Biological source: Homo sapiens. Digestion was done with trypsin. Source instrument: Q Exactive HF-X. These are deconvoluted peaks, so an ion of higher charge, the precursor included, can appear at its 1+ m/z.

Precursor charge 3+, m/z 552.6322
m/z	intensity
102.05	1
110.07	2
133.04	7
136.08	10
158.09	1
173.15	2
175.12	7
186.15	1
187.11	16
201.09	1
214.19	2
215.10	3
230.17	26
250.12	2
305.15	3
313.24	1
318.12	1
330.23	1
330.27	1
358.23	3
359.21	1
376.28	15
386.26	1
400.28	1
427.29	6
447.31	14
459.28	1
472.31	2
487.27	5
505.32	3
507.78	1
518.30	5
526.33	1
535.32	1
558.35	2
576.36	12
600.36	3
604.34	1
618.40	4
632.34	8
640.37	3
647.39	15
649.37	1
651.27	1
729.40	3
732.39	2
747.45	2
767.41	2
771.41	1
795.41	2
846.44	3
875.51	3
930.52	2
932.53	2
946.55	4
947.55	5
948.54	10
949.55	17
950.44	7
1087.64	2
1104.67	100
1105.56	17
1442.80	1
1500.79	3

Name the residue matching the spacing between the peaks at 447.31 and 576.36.
The difference is 129.05, which corresponds to glutamate (E), residue mass 129.04.

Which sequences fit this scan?
DVC(cam)K(tmt)NYAEAK(tmt)
Confidence in the match: 99%
Close rivals: none

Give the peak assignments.
230.17 [whole tag], 187.11 [a2], 647.39 [y4], 376.28 [y1], 447.31 [y2], 576.36 [y3], 136.08 [imm. Y], 632.34 [int. C(cam)K(tmt)N], 133.04 [imm. C(cam)], 846.44 [b5], 215.10 [b2], 558.35 [y3-18], 795.41 [int. C(cam)K(tmt)NY], 732.39 [b4], 102.05 [imm. E]

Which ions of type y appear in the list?
y1, y2, y3 and y4.

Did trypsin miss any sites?
1 left uncut: after K4.

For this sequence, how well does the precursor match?
Theory gives m/z 552.6324; the error is then -0.4 ppm.

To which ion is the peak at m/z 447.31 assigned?
The ion y2 gives the peak at m/z 447.31; it corresponds to the last 2 residues (AK), charge 1+.